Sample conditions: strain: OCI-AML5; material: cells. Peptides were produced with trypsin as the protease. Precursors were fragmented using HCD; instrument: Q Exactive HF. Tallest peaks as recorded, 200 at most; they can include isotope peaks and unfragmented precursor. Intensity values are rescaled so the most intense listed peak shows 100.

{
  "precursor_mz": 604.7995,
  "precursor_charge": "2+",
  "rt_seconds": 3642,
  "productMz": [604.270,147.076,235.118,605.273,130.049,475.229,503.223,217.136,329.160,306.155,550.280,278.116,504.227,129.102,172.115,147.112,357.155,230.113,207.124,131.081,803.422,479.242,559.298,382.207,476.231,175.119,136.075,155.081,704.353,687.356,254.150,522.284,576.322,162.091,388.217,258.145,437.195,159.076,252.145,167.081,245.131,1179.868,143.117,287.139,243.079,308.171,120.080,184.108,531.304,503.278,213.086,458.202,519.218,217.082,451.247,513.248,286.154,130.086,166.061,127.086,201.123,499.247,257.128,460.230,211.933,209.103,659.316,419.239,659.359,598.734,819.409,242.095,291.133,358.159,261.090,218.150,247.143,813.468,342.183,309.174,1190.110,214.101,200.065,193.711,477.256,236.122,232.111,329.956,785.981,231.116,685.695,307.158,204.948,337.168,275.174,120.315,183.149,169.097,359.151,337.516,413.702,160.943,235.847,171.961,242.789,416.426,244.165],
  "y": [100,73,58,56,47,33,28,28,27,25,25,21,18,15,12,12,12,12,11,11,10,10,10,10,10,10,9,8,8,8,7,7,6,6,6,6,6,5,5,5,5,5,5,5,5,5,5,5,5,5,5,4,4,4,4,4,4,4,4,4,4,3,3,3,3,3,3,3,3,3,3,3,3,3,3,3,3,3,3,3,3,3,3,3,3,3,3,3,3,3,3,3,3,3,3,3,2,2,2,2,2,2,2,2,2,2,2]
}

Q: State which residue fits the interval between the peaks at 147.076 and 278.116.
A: A residue mass of 131.040, that of methionine (M), matches the observed gap of 131.040.

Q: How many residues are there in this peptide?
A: It has 11 residues.

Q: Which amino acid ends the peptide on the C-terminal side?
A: Glutamine (Q)

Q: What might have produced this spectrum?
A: MLPHAPGVQMQ
Confidence: 0.99

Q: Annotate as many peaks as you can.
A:
  147.076 y_1
  278.116 y_2
  659.316 y_6
  245.131 b_2
  342.183 b_3
  479.242 b_4
  550.280 b_5
  704.353 b_7
  803.422 b_8
  130.049 y_1-NH3
  261.090 y_2-NH3
  217.136 a_2
  451.247 a_4
  522.284 a_5
  254.150 int PGV
  306.155 int PHA
  382.207 int PGVQ
  419.239 int LPHA
  460.230 int PHAPG
  513.248 int PGVQM
  559.298 int PHAPGV
  307.158 int PHA M+1

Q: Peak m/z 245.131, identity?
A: Assignment for m/z 245.131: b_2, i.e. the first 2 residues (ML), charge 1+.

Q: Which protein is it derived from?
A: Histone deacetylase 1 (HDAC1, Q13547), residues 372 to 382; the same sequence is also encoded elsewhere (other genes: 1).